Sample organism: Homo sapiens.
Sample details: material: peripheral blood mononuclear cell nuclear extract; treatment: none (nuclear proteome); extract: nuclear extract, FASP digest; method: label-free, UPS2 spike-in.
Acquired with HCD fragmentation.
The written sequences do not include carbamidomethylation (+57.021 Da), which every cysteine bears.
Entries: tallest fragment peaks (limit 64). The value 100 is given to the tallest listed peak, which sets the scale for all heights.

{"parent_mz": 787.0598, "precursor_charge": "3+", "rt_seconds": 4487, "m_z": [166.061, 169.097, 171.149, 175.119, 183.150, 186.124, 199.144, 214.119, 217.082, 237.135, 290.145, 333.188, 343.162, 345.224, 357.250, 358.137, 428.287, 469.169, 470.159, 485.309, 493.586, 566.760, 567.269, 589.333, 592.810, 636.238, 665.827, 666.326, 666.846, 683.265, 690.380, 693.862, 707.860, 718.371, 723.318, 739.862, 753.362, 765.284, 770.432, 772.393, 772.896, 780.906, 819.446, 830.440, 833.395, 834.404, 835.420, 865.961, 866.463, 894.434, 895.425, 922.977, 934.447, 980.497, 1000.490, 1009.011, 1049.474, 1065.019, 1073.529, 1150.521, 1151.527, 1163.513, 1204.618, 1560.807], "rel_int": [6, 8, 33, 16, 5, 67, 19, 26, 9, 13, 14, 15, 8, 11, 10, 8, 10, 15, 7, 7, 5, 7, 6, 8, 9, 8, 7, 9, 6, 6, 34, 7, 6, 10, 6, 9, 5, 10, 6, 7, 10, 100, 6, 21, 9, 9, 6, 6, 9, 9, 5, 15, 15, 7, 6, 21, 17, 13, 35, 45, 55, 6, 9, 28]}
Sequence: NVEGDNAVPMQHNNRPTQPLK [90%]
Modified residues: none
Precursor mass error: +3.3 ppm
Share of listed intensity explained: 44%
Cleavages seen: 9 of 20
Observed mass: 2358.158 Da
Residues the ladder does not order: N1-V2, P9-T17, P19-K21
Peak annotations:
357.250  y3
485.309  y4
1560.807  y13
780.906  y13(2+)
830.440  y14(2+)
865.961  y15(2+)
922.977  y16(2+)
980.497  y17(2+)
1009.011  y18(2+)
1073.529  y19(2+)
214.119  b2
343.162  b3
772.393  y13-NH3(2+)
1000.490  y18-NH3(2+)
1065.019  y19-NH3(2+)
683.265  b7-NH3
186.124  a2
358.137  internal GDNA
772.896  y13-NH3(2+) 13C
866.463  y15(2+) 13C